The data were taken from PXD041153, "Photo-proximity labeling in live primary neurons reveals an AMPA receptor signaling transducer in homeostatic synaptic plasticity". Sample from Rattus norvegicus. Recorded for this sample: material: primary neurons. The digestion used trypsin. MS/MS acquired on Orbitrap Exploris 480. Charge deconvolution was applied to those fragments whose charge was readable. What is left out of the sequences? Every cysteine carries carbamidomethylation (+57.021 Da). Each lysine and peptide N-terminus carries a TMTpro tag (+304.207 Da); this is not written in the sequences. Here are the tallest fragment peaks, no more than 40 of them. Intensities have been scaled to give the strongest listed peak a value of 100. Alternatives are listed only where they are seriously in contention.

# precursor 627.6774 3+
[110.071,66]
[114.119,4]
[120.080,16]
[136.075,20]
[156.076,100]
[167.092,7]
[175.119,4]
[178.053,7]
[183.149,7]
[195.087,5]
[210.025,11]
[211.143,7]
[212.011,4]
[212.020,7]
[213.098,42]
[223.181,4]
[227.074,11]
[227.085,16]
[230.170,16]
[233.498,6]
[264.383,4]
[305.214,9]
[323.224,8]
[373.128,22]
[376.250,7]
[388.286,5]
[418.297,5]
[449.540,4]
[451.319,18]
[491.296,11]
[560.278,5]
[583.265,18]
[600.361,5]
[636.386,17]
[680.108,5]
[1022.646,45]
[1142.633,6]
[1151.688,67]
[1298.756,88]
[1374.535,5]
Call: AKVDEFPLCGH
Estimated probability: 99%
Mods: only the fixed ones
Monoisotopic mass: 1880.0111 Da
Error: -0.4 ppm
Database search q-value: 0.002
Measured neutral mass: 1880.010 Da
Order not fixed by the main ion series: K2-D4, P7-L8
Annotation:
  110.071 immonium H
  120.080 immonium F
  156.076 y1
  183.149 internal PL-CO
  195.087 y2-H2O
  211.143 internal PL
  213.098 y2
  305.214 cleaved tag
  373.128 y3
  376.250 b1
  583.265 y5
  1022.646 b4
  1151.688 b5
  1298.756 b6